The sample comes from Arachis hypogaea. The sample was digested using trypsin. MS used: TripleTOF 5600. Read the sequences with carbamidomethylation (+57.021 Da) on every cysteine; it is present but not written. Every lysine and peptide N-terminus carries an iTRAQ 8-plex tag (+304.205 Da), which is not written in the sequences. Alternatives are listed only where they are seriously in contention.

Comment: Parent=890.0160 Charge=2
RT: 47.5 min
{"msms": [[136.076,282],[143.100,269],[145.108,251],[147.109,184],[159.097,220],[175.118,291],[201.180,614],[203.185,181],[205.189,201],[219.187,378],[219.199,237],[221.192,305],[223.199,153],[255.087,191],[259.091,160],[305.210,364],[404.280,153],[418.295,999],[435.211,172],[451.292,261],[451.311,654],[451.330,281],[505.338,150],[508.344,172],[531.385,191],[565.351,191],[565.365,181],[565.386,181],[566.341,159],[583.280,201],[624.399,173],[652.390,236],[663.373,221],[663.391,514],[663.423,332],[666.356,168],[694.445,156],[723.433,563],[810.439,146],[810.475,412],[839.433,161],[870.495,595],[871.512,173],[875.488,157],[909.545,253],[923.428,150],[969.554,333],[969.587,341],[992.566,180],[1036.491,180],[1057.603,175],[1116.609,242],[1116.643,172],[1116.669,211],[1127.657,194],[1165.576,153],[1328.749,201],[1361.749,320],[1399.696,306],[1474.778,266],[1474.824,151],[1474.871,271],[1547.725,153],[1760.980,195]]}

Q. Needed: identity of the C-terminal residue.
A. Lysine, i.e. K.

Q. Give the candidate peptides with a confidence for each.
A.
1. LSFAFVFPDK (very strong, 99%)

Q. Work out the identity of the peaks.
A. 418.295 -> b1, 451.311 -> y1, 870.495 -> b5, 723.433 -> b4, 663.391 -> y3, 810.475 -> y4, 305.210 -> whole tag, 969.587 -> b6, 1361.749 -> y9, 909.545 -> y5, 652.390 -> b3, 1127.657 -> y7, 624.399 -> a3, 1116.643 -> b7, 566.341 -> y2, 505.338 -> b2

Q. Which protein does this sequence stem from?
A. 18 kDa Sin3-associated polypeptide (Ahy_A02g006150, A0A445E8Z9), residues 102 to 111; it is shared, with other genes numbering 1.

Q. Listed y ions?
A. y1, y2, y3, y4, y5, y7 and y9.